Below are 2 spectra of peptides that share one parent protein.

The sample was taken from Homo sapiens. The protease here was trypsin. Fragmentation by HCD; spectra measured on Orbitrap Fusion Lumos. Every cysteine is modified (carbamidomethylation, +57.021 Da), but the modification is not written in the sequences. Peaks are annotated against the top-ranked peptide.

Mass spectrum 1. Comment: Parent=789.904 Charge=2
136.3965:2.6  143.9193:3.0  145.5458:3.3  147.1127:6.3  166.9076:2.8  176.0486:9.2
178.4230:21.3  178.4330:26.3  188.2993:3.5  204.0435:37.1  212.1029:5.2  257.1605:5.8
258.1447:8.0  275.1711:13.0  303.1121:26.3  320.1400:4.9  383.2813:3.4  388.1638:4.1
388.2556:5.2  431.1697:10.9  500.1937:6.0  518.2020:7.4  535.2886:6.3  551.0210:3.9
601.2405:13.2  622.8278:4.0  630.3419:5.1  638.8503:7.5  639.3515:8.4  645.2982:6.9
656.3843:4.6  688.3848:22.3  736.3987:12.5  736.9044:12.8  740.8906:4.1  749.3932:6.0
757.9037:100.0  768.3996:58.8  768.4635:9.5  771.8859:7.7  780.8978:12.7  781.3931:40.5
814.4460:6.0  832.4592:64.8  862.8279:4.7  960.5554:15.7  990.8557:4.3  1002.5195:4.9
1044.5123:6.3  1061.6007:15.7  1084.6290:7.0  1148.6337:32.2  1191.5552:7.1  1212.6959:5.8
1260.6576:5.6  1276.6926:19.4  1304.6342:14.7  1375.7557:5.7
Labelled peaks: 147.1127 (y1) | 176.0486 (a1) | 204.0435 (b1) | 257.1605 (y2-H2O) | 258.1447 (y2-NH3) | 275.1711 (y2) | 303.1121 (b2) | 388.2556 (y3) | 431.1697 (b3) | 500.1937 (b4-H2O) | 518.2020 (b4) | 535.2886 (y4) | 601.2405 (b5-H2O) | 630.3419 (y11-NH3^2) | 638.8503 (y11^2) | 639.3515 (y11^2+i) | 656.3843 (y12-CH4SO^2) | 688.3848 (y12^2) | 757.9037 (parent-CH4SO^2) | 768.4635 (y7-CH4SO) | 780.8978 (parent-H2O^2) | 781.3931 (parent-NH3^2) | 814.4460 (y7-H2O) | 832.4592 (y7) | 960.5554 (y8) | 1044.5123 (b9) | 1061.6007 (y9) | 1084.6290 (y10-CH4SO) | 1148.6337 (y10) | 1191.5552 (b10) | 1212.6959 (y11-CH4SO) | 1276.6926 (y11) | 1304.6342 (b11) | 1375.7557 (y12)
Proposed sequence: [Carbamyl]-CVQSTKPSLM[Oxidation]IQK, probability 90%

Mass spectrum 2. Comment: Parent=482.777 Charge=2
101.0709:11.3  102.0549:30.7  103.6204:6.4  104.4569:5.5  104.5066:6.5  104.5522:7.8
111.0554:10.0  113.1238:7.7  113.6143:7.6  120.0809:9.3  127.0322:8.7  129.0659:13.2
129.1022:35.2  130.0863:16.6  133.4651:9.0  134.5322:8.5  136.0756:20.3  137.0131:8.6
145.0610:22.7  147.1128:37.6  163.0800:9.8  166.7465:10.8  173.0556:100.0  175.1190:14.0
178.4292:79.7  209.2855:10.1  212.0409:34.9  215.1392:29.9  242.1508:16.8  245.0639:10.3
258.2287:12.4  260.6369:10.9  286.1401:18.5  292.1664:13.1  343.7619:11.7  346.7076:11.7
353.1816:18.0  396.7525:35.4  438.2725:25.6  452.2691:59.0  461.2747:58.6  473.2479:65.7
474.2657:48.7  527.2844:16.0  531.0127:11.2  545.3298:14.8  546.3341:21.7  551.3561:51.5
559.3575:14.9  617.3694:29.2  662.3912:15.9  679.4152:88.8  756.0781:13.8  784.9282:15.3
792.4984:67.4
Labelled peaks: 101.0709 (imm Q) | 102.0549 (imm E) | 129.1022 (y1-H2O) | 130.0863 (y1-NH3) | 136.0756 (imm Y) | 145.0610 (a1) | 147.1128 (y1) | 173.0556 (b1) | 242.1508 (int IQ) | 286.1401 (b2) | 292.1664 (int YK) | 396.7525 (y6^2) | 438.2725 (y3) | 474.2657 (parent-NH3^2) | 527.2844 (b4) | 551.3561 (y4) | 662.3912 (y5-NH3) | 679.4152 (y5) | 792.4984 (y6)
Proposed sequence: [Carbamyl]-EIQIYKK, probability 90%

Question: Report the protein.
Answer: Apolipoprotein B-100 (APOB, P04114).